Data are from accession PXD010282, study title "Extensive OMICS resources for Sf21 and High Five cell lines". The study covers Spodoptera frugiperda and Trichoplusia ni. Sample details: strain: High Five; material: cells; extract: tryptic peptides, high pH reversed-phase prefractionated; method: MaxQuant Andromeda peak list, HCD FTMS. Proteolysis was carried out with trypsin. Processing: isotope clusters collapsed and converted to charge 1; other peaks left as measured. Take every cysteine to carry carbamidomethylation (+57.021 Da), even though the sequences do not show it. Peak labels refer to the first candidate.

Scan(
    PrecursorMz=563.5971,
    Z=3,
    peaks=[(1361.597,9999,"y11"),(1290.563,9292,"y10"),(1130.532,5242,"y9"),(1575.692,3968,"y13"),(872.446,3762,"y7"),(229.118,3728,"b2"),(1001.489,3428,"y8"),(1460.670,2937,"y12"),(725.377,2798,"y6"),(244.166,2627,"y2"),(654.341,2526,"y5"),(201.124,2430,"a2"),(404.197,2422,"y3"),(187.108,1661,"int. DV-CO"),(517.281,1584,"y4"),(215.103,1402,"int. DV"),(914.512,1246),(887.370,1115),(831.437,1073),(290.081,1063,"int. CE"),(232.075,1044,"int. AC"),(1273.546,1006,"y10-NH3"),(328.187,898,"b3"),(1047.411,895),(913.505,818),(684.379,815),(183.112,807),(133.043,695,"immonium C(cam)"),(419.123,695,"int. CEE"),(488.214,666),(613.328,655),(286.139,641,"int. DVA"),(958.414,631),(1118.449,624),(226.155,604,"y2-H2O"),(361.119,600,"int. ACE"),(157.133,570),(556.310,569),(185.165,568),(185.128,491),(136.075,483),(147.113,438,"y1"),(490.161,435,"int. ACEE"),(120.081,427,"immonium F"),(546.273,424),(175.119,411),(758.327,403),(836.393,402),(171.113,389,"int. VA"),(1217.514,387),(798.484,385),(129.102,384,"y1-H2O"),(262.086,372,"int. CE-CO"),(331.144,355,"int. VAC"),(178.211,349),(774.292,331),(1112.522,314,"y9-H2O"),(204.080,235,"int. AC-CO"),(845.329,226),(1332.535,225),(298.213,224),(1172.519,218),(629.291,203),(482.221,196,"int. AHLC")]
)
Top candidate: IDVACEEFAHLCPK
How sure: high, 99%
Mods: only the fixed ones | Precursor mass error: -0.2 ppm | Explained intensity: 81% | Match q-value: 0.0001 | Species: Trichoplusia ni